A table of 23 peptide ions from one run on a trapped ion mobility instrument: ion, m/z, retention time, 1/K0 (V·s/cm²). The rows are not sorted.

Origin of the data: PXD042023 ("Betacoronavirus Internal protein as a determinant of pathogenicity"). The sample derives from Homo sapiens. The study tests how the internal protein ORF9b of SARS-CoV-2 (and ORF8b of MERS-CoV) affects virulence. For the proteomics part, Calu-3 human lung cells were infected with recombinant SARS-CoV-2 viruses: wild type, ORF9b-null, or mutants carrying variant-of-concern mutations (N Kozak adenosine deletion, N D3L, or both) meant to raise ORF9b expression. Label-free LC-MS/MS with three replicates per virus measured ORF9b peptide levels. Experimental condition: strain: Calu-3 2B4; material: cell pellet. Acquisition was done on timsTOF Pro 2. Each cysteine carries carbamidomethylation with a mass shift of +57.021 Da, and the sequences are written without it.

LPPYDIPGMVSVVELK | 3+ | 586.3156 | 50.4 min | 0.876
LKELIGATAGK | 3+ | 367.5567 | 18.2 min | 0.731
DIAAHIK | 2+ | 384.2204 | 12.3 min | 0.763
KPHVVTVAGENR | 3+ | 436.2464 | 9.3 min | 0.741
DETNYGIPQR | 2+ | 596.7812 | 22.8 min | 0.903
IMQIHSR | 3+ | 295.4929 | 9.9 min | 0.681
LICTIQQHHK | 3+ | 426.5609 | 9.7 min | 0.723
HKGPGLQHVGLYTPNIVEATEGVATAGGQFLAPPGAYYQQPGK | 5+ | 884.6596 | 46.8 min | 1.141
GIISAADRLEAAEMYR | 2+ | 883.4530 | 37.8 min | 1.160
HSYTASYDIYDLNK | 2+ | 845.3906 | 31.1 min | 1.078
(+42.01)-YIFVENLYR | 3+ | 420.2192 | 35.0 min | 0.773
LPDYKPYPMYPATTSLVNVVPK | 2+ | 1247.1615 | 44.8 min | 1.351
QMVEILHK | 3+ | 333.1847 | 20.5 min | 0.688
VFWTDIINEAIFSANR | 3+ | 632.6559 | 56.3 min | 0.904
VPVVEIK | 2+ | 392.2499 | 24.5 min | 0.774
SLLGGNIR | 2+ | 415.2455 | 24.3 min | 0.785
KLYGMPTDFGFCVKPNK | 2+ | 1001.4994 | 37.7 min | 1.180
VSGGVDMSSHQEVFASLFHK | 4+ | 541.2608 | 38.8 min | 0.868
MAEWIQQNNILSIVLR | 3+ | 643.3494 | 54.0 min | 0.892
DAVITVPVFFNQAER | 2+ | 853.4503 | 49.1 min | 1.095
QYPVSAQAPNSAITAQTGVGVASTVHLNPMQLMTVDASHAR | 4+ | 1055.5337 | 46.0 min | 1.201
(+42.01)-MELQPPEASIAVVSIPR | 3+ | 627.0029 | 52.5 min | 0.939
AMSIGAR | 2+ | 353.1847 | 12.3 min | 0.705